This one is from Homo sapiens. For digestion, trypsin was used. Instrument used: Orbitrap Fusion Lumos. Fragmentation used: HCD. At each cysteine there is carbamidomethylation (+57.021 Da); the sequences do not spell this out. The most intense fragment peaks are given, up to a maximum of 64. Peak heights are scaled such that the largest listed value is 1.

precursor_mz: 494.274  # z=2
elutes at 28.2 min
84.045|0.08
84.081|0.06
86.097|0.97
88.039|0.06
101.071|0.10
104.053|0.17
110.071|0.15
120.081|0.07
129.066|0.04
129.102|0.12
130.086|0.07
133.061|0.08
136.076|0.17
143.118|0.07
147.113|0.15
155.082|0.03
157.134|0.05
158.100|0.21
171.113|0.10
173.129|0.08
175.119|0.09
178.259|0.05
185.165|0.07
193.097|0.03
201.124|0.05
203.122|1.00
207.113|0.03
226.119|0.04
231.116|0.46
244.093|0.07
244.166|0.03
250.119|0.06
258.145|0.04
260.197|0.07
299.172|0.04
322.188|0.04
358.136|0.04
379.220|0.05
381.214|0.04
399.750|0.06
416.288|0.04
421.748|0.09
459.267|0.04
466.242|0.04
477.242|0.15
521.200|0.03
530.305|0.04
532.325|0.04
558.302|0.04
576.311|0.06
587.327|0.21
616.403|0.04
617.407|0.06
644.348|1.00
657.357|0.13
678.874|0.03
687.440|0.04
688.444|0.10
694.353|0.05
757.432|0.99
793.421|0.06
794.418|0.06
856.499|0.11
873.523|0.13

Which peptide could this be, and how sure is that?
MVIGGANLGR, 99%

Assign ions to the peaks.
immonium L/I 86.097
int. GA-CO 101.071
immonium M 104.053
int. GA 129.066
int. IG-CO 143.118
int. IG 171.113
y1 175.119
a2 203.122
b2 231.116
int. ANL 299.172
y8++ 379.220
y4 459.267
y5 530.305
y6 587.327
y7 644.348
y8 757.432
y9 856.499